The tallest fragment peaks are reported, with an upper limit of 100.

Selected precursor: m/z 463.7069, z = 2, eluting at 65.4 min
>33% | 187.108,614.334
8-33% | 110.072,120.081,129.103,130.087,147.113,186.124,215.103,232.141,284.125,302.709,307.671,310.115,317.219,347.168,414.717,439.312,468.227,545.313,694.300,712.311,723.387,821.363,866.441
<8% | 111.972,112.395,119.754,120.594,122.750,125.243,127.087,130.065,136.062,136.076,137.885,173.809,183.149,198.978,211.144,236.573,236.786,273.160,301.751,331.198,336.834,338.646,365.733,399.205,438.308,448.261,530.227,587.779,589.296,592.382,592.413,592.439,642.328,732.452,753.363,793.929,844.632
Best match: DVS[+79.9663]PMGLK
ID confidence: 0.99
PTMs: phosphorylation on S3
Calculated mass: 925.3980 Da
Mass error: +1.3 ppm
Protein: Voltage-dependent calcium channel gamma-4 subunit (CACNG4, Q9UBN1)
Marked peaks: a2 187.108, y6-H3PO4 614.334, y5 545.313, y1-H2O 129.103, y3 317.219, y6 712.311, y6-H3PO4++ 307.671, y1-NH3 130.087, precursor-H3PO4++ 414.717, b2 215.103, y1 147.113, y6-H2O 694.300, b3-H3PO4 284.125, y4 448.261, internal PMGL 399.205, y5++ 273.160

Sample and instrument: Biological source: Homo sapiens. The sample: material: brain tissue, hippocampal formation; clinical group: Alzheimer's disease (Braak stage III-IV); extract: Fe(III)-IMAC phosphopeptide enrichment. Cleavage enzyme: trypsin. Instrument: Q Exactive HF (fragmentation by HCD).